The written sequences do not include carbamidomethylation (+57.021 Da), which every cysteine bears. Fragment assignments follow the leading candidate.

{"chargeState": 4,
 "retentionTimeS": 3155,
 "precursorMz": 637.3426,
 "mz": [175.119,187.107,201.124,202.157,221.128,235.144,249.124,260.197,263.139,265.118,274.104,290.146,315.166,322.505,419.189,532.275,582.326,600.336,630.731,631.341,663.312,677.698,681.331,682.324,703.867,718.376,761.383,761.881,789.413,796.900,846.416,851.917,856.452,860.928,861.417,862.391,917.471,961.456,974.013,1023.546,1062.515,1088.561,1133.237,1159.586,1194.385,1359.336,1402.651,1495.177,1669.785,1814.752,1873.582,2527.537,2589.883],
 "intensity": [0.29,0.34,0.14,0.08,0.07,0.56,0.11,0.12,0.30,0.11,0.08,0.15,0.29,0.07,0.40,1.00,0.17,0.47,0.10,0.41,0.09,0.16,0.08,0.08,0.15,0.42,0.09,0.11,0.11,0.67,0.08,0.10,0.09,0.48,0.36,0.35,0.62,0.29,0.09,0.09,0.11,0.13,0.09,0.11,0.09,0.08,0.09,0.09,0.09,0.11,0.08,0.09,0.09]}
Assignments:
ion	m/z
y2 +LK	260.197
y10++	582.326
y12++ +DQ	703.867
y13++ +D	761.383
y14++ +A	796.900
y15++ +Q	860.928
y16++ +L	917.471
y17++ +I	974.013
y18++ +V	1023.546
b2 +SV	187.107
b6	600.336
y15-H2O++	851.917
internal SGE	274.104
internal VSQ	315.166
y13++ isotope	761.881
Proposed peptide: SVVSQVILQADDQLRYPTSGELK
ID confidence: highly likely, 90%
Competing matches: nothing close
Mods: none | Elemental formula: C111H184N30O38 | Calculated mass: 2545.3388 Da | Precursor error: +1.0 ppm | Share of listed intensity explained: 35% | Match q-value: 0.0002 | From protein: Allophycocyanin subunit alpha-B (apcD, P72870) | Organism: Synechocystis sp. | Order not fixed by the main ion series: S1-V2, V3-Q5, D12-Q13, L14-E21, L22-K23

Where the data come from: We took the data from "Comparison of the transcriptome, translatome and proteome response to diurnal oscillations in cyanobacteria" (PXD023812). Source organism: Synechocystis sp. PCC 6803 substr. GT-I. Recorded for this sample: strain: PCC 6803 substrain GT-I; material: cells; medium: BG-11; setting: turbidostat photobioreactor, artificial day-night light regime, 7% CO2. Peptides were produced with trypsin as the protease. Measured on Q Exactive HF (HCD).